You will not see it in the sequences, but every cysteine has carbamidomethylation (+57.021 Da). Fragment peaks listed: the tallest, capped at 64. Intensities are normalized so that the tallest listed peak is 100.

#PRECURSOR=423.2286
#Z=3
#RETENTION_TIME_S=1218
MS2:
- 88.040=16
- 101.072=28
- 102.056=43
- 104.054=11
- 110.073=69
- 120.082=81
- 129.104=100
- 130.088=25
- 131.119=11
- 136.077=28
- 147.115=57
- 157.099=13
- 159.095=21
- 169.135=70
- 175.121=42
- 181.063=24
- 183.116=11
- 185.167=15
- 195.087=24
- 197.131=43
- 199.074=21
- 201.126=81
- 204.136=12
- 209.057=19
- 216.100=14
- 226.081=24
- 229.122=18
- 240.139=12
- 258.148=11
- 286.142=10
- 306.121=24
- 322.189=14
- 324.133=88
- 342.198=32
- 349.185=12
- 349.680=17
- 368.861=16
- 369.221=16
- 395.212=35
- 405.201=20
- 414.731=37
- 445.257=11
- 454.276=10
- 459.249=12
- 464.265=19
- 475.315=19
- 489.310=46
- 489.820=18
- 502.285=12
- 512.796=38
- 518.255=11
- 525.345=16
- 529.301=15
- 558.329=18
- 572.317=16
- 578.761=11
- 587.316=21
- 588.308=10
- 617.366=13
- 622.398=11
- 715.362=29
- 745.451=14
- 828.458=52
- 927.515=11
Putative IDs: {"ENPVLQQHFR": "99%"}
PTMs: none
Molecular formula: C56H86N18O16
Intensity explained: 34%
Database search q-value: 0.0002
Protein: X-ray repair cross-complementing protein 6 (XRCC6, P12956)
Location: 479-488
Measured neutral mass: 1266.664 Da
Specificity: one end was not made by the enzyme
Identified fragments: immonium Q (101.072); a1 (102.056); immonium H (110.073); immonium F (120.082); y1 (175.121); a2 (216.100); b2-18 (226.081); y2 (322.189); y8^3 (342.198); y5-17^2 (349.680); y6^2 (414.731); y3 (459.249); y7^2 (464.265); y8^2 (512.796); y4 (587.316); y5 (715.362); y6 (828.458); y7 (927.515)

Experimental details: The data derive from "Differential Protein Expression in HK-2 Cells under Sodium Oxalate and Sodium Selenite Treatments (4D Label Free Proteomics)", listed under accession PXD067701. Taxon: Homo sapiens. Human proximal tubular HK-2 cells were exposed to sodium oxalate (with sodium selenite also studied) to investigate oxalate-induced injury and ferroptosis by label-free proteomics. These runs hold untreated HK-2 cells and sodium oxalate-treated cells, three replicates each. Sample details: strain: HK-2; material: cells. Cleavage enzyme: trypsin. The spectra come from Q Exactive, and fragmentation was by HCD.